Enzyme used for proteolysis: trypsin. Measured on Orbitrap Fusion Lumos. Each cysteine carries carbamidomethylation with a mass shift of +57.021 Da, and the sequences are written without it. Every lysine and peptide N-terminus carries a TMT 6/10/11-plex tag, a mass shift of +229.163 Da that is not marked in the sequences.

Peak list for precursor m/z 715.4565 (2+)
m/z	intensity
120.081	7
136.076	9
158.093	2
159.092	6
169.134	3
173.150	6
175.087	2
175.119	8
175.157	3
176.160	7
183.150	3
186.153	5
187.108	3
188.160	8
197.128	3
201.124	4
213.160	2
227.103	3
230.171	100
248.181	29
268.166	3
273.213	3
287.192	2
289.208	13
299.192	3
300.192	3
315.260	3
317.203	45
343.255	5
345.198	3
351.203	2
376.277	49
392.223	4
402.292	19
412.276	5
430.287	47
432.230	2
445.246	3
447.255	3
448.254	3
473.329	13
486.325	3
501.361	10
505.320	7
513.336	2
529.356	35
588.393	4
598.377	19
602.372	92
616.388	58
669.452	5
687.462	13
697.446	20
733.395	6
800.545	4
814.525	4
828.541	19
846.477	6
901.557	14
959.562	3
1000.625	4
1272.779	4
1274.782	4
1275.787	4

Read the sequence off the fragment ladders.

Neutral precursor mass: 1428.898 Da, from m/z 715.4565 at charge 2+.

y series read C-terminus first; origin at water plus a proton (19.018):
y1 376.277: +357.259 = K(+229.16)
y2 505.320: +129.043 = E
y3 602.372: +97.052 = P
y5 814.525: +212.153 = possibly L/I + V (order not shown)
y6 901.557: +87.032 = S
y7 1000.625: +99.068 = V
Last y ion to whole peptide (MH+): 429.28 = possibly L/I + S, or T + V, after taking off the terminal +229.16 (order not shown)

b ladder (N-terminus first), start = proton (1.007):
b1 317.203: +316.196 = S with the terminal +229.16
b2 430.287: +113.084 = L/I
b3 529.356: +99.069 = V
b4 616.388: +87.032 = S
b6 828.541: +212.153 = possibly L/I + V (order not shown)
Beyond the last b ion, up to the whole peptide (MH+, less water): 583.35 = a gap of unknown composition

So far the sequence reads SLVS{212.153}PEK, with masses in place of the unread parts. L is written for L/I.

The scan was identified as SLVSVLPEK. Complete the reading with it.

212.153 = VL (calculated 212.152)
Total: 1428.896 Da calculated, 1428.898 Da from the precursor.

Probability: 0.99
Identified fragments: internal VS at 187.108, internal LV at 213.160, internal PE at 227.103, whole tag at 230.171, a1 at 289.208, internal LVS at 300.192, b1 at 317.203, y1 at 376.277, a2 at 402.292, b2-H2O at 412.276, b2 at 430.287, a3 at 501.361, y2 at 505.320, b3 at 529.356, a4 at 588.393, b4-H2O at 598.377, y3 at 602.372, b4 at 616.388, b5-H2O at 697.446, a6 at 800.545, y5 at 814.525, b6 at 828.541, y6 at 901.557, y7 at 1000.625